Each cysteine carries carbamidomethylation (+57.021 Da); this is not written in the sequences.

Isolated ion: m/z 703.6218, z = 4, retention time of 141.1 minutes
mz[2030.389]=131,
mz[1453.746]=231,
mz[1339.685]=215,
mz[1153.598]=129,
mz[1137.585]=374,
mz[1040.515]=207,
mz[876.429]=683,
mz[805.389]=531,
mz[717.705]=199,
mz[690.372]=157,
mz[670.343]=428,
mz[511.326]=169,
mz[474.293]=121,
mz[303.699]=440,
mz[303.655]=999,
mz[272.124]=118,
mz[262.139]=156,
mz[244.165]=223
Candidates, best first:
  ANLEEILGDRVELVVGDIADSELVDK (prob. 0.90)
Modifications: none
Monoisotopic mass: 2810.4549 Da
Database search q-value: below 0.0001
From protein: dTDP-glucose 4,6-dehydratase (rmlB, P95780)
Position in protein: 46-71
Species: Streptococcus mutans
Explained peaks: {"y2": 262.14, "VGD internal": 272.12, "y4": 474.29, "b6": 670.34, "y6": 690.37, "y7": 805.39, "y8": 876.43, "b12": 1339.69}

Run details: The sample analysed here came from Streptococcus mutans serotype C. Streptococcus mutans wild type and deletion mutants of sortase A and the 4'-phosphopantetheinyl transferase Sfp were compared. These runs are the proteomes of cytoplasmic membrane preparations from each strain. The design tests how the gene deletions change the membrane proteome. Recorded for this sample: material: cytoplasmic membrane; medium: Terleckyj defined medium; genotype: wild type. The digest was prepared with trypsin. Tandem mass spectra were obtained on Q Exactive HF.